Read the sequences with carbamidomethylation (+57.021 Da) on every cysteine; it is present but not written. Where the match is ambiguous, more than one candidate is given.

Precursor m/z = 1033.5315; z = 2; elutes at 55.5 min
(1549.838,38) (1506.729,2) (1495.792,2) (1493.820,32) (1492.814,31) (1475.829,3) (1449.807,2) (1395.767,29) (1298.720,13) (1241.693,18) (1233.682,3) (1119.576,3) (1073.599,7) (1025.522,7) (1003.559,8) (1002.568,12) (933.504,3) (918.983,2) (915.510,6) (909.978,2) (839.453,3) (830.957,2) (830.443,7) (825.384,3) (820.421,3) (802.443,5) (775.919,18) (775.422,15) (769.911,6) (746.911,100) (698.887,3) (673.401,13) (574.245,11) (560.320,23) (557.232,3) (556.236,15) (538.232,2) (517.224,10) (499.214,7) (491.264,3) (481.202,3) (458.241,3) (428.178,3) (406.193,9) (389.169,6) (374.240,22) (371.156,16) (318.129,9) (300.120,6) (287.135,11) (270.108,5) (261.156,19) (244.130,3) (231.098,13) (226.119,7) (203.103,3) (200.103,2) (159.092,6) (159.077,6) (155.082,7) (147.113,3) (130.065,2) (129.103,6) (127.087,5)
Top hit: TESAQGPPGPAASLELWLNK
Estimated probability: 99%
Modified residues: none
Chemical formula: C92H144N24O30
Precursor error: +0.2 ppm
Share of listed intensity explained: 87%
Bond coverage: 16 of 19
Source protein: ADP-ribosylation factor-binding protein GGA2 (GGA2, Q9UJY4)
Location: 13-32
Observed mass: 2065.048 Da
Residues whose order the peaks leave open: T1-E2, P10-A11, S13-L14
Assigned peaks:
m/z 127.087: int. GP-CO
m/z 129.103: y1-H2O
m/z 147.113: y1
m/z 155.082: int. GP
m/z 159.077: int. SA
m/z 159.092: imm W
m/z 200.103: int. AQ
m/z 203.103: a2
m/z 226.119: int. GPA
m/z 231.098: b2
m/z 244.130: y2-NH3
m/z 261.156: y2
m/z 287.135: int. SAQ
m/z 300.120: b3-H2O
m/z 318.129: b3
m/z 371.156: b4-H2O
m/z 374.240: y3
m/z 389.169: b4
m/z 491.264: int. PPGPAA
m/z 499.214: b5-H2O
m/z 517.224: b5
m/z 556.236: b6-H2O
m/z 560.320: y4
m/z 574.245: b6
m/z 673.401: y5
m/z 746.911: y14²⁺
m/z 775.422: y15²⁺
m/z 775.919: y15²⁺ iso1
m/z 802.443: y6
m/z 825.384: b9
m/z 830.443: y16-H2O²⁺
m/z 839.453: y16²⁺
m/z 909.978: y18-NH3²⁺
m/z 1002.568: y8
m/z 1073.599: y9
m/z 1241.693: y11
m/z 1298.720: y12
m/z 1395.767: y13
m/z 1492.814: y14
m/z 1493.820: y14 iso1
m/z 1506.729: b16
m/z 1549.838: y15

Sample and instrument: This sample is of Homo sapiens origin. Fragmentation was done with HCD.